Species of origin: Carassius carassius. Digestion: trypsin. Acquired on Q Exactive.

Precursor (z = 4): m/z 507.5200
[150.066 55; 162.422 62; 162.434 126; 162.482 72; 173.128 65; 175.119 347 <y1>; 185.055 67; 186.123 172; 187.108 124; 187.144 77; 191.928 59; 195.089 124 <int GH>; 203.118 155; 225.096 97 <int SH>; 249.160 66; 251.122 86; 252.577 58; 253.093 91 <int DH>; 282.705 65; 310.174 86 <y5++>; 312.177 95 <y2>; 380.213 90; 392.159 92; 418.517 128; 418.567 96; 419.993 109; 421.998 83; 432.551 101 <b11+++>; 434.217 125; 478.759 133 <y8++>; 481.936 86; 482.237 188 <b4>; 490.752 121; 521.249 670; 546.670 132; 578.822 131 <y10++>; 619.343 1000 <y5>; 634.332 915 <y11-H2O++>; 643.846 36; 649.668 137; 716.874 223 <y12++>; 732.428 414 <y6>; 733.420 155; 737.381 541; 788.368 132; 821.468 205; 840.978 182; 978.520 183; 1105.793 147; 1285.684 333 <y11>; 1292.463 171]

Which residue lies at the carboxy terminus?
R (arginine).

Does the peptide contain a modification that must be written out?
No, none to report.

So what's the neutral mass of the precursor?
By the relation M = (m/z − 1.00728) × 4, M is 2026.051 Da.

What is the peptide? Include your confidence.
{"TKDHIFESISHLIGHHR": "confident, 99%"}

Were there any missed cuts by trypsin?
Missed after K2; count 1.

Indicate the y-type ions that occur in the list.
y1, y2, y5, y6, y8, y10, y11 and y12.

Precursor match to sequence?
m/z (calc) = 507.5197; error = +0.6 ppm.

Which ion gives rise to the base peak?
The signal at m/z 619.343 corresponds to y5, namely the last 5 residues (IGHHR), charge 1+.